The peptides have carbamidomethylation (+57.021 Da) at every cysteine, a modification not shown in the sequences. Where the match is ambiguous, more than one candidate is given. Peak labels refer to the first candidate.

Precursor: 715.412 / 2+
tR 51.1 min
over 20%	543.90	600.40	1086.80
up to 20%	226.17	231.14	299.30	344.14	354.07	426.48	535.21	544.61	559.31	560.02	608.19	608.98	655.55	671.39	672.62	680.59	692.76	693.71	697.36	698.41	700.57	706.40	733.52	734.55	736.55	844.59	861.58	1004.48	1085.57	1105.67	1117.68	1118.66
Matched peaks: 733.52 is y7 | 861.58 is y8 | 1086.80 is y10 | 543.90 is y10++ | 600.40 is y11++ | 231.14 is b2 | 344.14 is b3 | 697.36 is b6 | 1105.67 is b10 | 844.59 is y8-NH3 | 706.40 is precursor-H2O++ | 698.41 is b6 13C | 734.55 is y7 13C
Ranked matches:
1) MVIPQQPPLTATK[+6.0201] | 99%
Mods: a heavy SILAC label on K13
Theoretical neutral mass: 1428.8106 Da
Bond coverage: 5 of 12
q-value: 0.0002
From protein: Lipoma-preferred partner homolog (Lpp, Q8BFW7)
Residues: 165-177
Measured neutral mass: 1428.809 Da

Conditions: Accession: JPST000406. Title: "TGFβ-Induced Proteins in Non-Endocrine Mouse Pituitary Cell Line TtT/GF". Sample species: Mus musculus. The peptides result from digestion with trypsin. MS used: LTQ Orbitrap. Expect fragment mass errors of up to 0.5 m/z.